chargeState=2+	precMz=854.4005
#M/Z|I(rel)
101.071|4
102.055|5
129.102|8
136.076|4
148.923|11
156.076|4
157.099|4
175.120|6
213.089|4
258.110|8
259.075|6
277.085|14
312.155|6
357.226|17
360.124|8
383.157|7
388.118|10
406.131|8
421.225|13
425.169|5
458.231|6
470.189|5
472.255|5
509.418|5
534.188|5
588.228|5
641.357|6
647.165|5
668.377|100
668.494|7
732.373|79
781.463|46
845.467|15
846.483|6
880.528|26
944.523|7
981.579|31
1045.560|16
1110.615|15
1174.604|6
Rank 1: GAEEM(+15.99)ETVIPVDVM(+15.99)R
Posterior probability: 99%
Mods: oxidation on M5 and oxidation on M14
Precursor error: +0.5 ppm
Intensity explained: 72%
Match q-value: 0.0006
Source protein: Parkinson disease protein 7 (PARK7, Q99497)
Organism: Homo sapiens
Precursor neutral mass: 1706.786 Da
Order taken from the database: G1-E3, E4-M5, E6-T7, V8-I9, P10-D12, V13-M14
Peak annotations: a2 = 101.071, imm. E = 102.055, y1 = 175.120, b3 = 258.110, int. PVD = 312.155, y3-CH4SO = 357.226, int. EEM(+15.99)-H2O = 388.118, int. EEM(+15.99) = 406.131, y3 = 421.225, b5-CH4SO = 470.189, y4-CH4SO = 472.255, b5 = 534.188, y6-CH4SO = 668.377, y6 = 732.373, y7-CH4SO = 781.463, y8-CH4SO = 880.528, y8 = 944.523, y9-CH4SO = 981.579, y10-CH4SO = 1110.615

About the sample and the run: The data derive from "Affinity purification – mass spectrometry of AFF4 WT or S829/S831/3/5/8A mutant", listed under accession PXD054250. The sample material stems from Homo sapiens. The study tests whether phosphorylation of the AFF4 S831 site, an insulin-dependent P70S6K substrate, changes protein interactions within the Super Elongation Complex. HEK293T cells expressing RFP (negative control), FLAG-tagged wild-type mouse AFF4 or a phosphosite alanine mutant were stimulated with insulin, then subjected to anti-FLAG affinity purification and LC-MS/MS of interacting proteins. Proteins were subjected to digestion with trypsin. Acquisition instrument: Orbitrap Fusion Lumos. Fragment peaks have been charge-reduced to 1+ wherever their charge could be determined.